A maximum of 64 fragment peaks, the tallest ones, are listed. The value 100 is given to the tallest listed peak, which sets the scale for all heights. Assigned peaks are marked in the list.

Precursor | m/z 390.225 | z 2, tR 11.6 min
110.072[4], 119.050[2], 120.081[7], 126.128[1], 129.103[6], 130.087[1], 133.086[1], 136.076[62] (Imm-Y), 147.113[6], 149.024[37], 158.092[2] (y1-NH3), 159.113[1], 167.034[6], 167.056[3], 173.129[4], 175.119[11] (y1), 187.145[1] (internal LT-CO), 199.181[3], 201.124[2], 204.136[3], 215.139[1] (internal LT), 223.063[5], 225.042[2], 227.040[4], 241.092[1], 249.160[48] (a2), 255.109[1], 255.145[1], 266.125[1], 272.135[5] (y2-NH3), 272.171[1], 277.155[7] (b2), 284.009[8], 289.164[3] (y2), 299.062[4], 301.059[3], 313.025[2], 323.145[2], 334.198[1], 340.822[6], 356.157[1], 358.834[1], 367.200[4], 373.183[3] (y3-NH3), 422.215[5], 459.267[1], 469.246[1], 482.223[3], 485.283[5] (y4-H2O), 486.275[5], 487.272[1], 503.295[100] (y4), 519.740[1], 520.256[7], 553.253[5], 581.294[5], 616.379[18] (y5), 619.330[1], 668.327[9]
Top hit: YILTNR
Assignment confidence: medium
Could also be: YLITNR, very low

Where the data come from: Sample organism: Homo sapiens. The proteins had been digested by trypsin. How were the ions fragmented? By HCD.